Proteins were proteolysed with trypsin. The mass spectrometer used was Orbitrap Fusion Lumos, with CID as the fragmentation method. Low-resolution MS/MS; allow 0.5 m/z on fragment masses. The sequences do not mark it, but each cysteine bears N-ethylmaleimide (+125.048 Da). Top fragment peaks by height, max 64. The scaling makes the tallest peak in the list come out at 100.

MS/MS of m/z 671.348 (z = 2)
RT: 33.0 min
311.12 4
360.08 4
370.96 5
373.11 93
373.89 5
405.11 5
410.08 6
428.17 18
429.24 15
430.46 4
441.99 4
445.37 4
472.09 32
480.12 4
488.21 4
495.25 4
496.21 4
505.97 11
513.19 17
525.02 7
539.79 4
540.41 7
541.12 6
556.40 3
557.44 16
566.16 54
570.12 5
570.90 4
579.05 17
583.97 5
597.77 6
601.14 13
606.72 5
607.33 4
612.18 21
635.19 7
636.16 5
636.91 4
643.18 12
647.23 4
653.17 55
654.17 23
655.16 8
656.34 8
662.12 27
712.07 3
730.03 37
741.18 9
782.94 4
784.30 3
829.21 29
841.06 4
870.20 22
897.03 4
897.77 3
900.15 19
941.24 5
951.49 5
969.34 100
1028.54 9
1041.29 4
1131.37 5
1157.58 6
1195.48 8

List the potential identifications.
1. ALEQAVEEVPEK: 0.99

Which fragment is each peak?
m/z 969.34: b9
m/z 373.11: y3
m/z 730.03: y6
m/z 472.09: y4
m/z 829.21: y7
m/z 662.12: precursor-H2O²⁺
m/z 870.20: b8
m/z 612.18: b6
m/z 900.15: y8
m/z 513.19: b5
m/z 579.05: y10²⁺
m/z 601.14: y5
m/z 741.18: b7
m/z 1028.54: y9
m/z 1195.48: b11
m/z 441.99: b4

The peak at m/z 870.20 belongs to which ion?
The annotation at m/z 870.20 is b8, which stands for the first 8 residues (ALEQAVEE), charge 1+.

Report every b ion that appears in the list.
b4, b5, b6, b7, b8, b9 and b11.

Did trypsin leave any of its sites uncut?
None.